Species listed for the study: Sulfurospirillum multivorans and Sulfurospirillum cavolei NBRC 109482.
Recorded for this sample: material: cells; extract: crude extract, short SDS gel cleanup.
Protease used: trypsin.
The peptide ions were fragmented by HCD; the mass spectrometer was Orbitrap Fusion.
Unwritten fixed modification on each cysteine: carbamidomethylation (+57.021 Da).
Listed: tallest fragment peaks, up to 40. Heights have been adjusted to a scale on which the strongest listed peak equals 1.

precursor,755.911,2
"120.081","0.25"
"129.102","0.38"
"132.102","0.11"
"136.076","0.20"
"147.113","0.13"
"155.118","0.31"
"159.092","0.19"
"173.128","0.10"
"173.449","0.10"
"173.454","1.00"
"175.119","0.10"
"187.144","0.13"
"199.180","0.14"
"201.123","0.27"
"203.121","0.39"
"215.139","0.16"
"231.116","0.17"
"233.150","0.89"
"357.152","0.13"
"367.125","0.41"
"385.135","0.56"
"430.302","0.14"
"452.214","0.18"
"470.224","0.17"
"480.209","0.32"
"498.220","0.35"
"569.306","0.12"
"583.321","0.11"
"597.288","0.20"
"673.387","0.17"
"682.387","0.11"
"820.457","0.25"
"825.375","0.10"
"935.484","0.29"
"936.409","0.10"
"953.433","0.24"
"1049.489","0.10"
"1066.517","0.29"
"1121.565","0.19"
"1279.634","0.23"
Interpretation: (-17.03)-QGDTIVNNQLLVTL
Conf.: 0.99
Competing matches: none
PTMs: cyclisation to pyroglutamate on the N-terminus
Molecular formula: C66H111N17O23
Bond coverage: 8 of 13
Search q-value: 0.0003
Protein: Oxaloacetate decarboxylase alpha chain (SMUL_0789, A0AA86E1R8)
Species: Sulfurospirillum multivorans
Order not fixed by the main ion series: Q1-T4, L11-V12
Matched peaks:
"120.081","0.25" (n/a)
"129.102","0.38" (n/a)
"132.102","0.11" (y1)
"136.076","0.20" (n/a)
"147.113","0.13" (n/a)
"155.118","0.31" (n/a)
"159.092","0.19" (n/a)
"173.128","0.10" (n/a)
"173.449","0.10" (n/a)
"173.454","1.00" (n/a)
"175.119","0.10" (n/a)
"187.144","0.13" (n/a)
"199.180","0.14" (n/a)
"201.123","0.27" (n/a)
"203.121","0.39" (n/a)
"215.139","0.16" (y2-H2O)
"231.116","0.17" (n/a)
"233.150","0.89" (y2)
"357.152","0.13" (NNQ internal)
"367.125","0.41" (b4-H2O)
"385.135","0.56" (b4)
"430.302","0.14" (n/a)
"452.214","0.18" (n/a)
"470.224","0.17" (a5)
"480.209","0.32" (b5-H2O)
"498.220","0.35" (b5)
"569.306","0.12" (n/a)
"583.321","0.11" (n/a)
"597.288","0.20" (b6)
"673.387","0.17" (n/a)
"682.387","0.11" (n/a)
"820.457","0.25" (n/a)
"825.375","0.10" (b8)
"935.484","0.29" (n/a)
"936.409","0.10" (b9-NH3)
"953.433","0.24" (b9)
"1049.489","0.10" (b10-NH3)
"1066.517","0.29" (b10)
"1121.565","0.19" (n/a)
"1279.634","0.23" (n/a)
Probable co-eluting peptide: VMGTWDFGADLGLK, 2+, precursor 755.37. Ions: y1 147.113, b2 231.116, y4 430.302, y7 673.387, y8 820.457, y9 935.484, y10 1121.565, y12 1279.634